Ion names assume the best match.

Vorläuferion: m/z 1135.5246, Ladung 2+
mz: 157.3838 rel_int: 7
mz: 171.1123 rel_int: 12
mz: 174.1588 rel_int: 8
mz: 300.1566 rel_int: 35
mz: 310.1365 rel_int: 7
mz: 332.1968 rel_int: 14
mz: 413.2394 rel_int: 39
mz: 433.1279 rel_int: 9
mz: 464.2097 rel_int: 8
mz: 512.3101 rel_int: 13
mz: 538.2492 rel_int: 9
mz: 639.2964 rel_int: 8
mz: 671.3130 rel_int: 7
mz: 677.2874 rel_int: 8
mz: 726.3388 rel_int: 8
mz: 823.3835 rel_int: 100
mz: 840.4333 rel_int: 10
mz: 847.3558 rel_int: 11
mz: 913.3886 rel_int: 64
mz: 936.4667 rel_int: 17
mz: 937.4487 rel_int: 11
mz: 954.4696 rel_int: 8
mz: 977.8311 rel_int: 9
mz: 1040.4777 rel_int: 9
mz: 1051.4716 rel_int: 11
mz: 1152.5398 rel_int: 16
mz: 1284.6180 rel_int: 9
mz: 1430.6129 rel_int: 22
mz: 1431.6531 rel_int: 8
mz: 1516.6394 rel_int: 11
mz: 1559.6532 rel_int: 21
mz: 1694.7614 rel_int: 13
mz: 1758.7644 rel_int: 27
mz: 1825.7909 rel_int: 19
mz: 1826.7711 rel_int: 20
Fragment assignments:
538.2492 y4+
639.2964 y5+ +T
726.3388 y6+ +S
823.3835 y7+ +P
936.4667 y8+ +L
1152.5398 y10+ +TD
1430.6129 y12+ +MM(+15.99)
1559.6532 y13+ +E
1758.7644 y15+ +AQ
171.1123 b2+ +AV
300.1566 b3+ +E
413.2394 b4+ +I
512.3101 b5+ +V
840.4333 b8+ +AQE
1694.7614 y15-CH4SO+
954.4696 b9-NH3+
Match: AVEIVAQEMM(+15.99)TDLPSTFEDK
Conf.: 0.70
Also possible: AVEIVAQEM(+15.99)MTDLPSTFEDK (prob. 0.25)
Positional isomers that this scan does not fully resolve.

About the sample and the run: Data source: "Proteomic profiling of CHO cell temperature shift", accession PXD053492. Source organism: Cricetulus griseus. Experimental condition: strain: CHO-K1 (monoclonal antibody producing); material: cells; medium: SFM-II; treatment: 37 °C (no shift). The proteins were cleaved with trypsin. MS/MS on Orbitrap Eclipse, fragmentation by HCD.